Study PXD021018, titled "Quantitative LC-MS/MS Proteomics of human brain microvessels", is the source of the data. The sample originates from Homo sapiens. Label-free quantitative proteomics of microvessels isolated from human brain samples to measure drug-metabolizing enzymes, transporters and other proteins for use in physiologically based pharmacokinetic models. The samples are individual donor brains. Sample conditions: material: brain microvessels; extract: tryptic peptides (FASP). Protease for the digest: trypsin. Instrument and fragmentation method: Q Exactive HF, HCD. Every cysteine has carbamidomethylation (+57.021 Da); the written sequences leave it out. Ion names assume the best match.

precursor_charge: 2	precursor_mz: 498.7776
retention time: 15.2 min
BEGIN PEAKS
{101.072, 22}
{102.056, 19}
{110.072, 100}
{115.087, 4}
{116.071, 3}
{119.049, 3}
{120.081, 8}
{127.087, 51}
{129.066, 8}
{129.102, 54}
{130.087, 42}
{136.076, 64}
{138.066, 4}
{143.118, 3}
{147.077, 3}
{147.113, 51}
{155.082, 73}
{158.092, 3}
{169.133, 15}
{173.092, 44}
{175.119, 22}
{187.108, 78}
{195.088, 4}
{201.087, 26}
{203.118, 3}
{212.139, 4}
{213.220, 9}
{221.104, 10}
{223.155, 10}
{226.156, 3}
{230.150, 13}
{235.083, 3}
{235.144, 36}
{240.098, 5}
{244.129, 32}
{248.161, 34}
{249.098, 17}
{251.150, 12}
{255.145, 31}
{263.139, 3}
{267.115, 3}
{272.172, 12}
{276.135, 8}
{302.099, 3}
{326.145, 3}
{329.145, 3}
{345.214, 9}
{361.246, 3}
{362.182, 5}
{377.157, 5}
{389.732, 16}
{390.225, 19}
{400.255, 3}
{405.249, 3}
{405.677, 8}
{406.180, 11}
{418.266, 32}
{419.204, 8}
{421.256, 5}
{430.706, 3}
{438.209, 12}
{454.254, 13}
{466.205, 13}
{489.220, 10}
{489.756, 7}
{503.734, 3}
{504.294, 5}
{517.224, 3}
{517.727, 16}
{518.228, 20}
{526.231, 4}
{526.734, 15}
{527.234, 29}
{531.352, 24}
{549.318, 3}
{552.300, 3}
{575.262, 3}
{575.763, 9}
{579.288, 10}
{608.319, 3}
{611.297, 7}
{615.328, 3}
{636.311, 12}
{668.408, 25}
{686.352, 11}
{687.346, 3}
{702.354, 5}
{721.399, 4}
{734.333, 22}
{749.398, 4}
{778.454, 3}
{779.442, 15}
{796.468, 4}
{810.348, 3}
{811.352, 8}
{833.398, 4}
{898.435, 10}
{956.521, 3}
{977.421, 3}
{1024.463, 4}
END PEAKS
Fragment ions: 110.07 (H immonium), 129.10 (y1-H2O+), 147.11 (y1+), 173.09 (a2+), 130.09 (y1-NH3+), 248.16 (y2+), 418.27 (y4+), 201.09 (b2+), 668.41 (y6+), 531.35 (y5+), 101.07 (Q immonium), 390.23 (y7-NH3++), 102.06 (E immonium), 389.73 (y7-H2O++), 779.44 (y7-NH3+), 230.15 (y2-H2O+), 466.21 (b4+), 454.25 (y8-H2O++), 438.21 (a4+), 636.31 (b6+), 579.29 (b5+), 421.26 (internal HLGL), 796.47 (y7+), 749.40 (b7+), 721.40 (a7+), 778.45 (y7-H2O+), 400.26 (y4-H2O+), 329.15 (b3+), 608.32 (a6+), 361.25 (y3+)
Proposed sequence: AEQHLGLTK
Reliability: 0.99
Competing matches: -
PTMs: none; Molecular formula: C43H73N13O14; Theoretical neutral mass: 995.5400 Da; Precursor error: +0.7 ppm; Bond coverage: 7 of 8; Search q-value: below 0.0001; Peptide ends: one end was not made by the enzyme; Order taken from the database: A1-E2